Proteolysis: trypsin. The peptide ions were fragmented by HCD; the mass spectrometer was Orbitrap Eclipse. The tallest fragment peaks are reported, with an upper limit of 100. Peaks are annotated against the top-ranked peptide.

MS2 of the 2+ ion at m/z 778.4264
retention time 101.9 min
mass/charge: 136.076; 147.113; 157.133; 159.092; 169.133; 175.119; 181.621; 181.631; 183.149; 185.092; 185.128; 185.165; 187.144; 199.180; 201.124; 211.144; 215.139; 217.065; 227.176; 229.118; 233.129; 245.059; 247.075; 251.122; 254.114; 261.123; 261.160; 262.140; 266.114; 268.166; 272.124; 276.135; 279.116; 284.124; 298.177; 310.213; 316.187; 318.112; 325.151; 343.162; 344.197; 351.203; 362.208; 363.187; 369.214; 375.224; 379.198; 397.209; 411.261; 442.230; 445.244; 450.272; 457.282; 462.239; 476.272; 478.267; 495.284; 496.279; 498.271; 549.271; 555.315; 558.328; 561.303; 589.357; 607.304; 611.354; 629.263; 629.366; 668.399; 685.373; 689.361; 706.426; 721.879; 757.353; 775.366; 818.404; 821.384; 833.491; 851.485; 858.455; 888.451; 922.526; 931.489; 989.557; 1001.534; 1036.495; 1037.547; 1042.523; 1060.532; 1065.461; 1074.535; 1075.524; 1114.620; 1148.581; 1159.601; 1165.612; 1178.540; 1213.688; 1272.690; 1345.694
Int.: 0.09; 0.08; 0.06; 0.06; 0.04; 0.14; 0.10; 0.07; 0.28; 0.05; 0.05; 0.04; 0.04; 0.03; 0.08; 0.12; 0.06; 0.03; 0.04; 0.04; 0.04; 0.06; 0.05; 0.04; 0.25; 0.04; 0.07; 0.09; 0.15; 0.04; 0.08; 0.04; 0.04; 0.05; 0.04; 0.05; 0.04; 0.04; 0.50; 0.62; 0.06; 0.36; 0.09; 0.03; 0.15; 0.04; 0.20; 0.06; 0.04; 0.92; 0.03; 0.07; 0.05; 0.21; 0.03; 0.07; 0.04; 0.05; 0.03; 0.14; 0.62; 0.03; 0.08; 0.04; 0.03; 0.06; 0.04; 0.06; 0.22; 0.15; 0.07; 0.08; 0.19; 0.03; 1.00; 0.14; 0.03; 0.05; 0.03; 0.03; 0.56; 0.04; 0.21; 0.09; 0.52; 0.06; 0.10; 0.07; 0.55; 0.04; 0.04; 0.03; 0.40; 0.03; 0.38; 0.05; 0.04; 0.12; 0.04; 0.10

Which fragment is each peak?
147.113 -> y1 +K | 462.239 -> y4 +PSM | 549.271 -> y5 +S | 775.366 -> y7 +PE | 888.451 -> y8 +L | 1001.534 -> y9 +I | 1114.620 -> y10 +L | 1213.688 -> y11 +V | 185.092 -> b2 +(ac)-AA | 272.124 -> b3 +S | 343.162 -> b4 +A | 442.230 -> b5 +V | 555.315 -> b6 +L | 668.399 -> b7 +I | 757.353 -> y7-H2O | 254.114 -> b3-H2O | 325.151 -> b4-H2O | 183.149 -> int(LP-CO) | 199.180 -> int(LI-CO) | 211.144 -> int(LP) | 227.176 -> int(LI) | 629.263 -> int(PESPSM)

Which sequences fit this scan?
(ac)-AASAVLILPESPSMK
Match confidence: high
Alternative assignments: none
Apparently also in the isolation window: EGPIVELEQWIDK [z=2] - 262.140 -> y2 | 284.124 -> b3 | 375.224 -> y3 | 397.209 -> b4 | 496.279 -> b5 | 561.303 -> y4 | 689.361 -> y5 | 818.404 -> y6 | 931.489 -> y7 | 1060.532 -> y8 | 1159.601 -> y9 | 1272.690 -> y10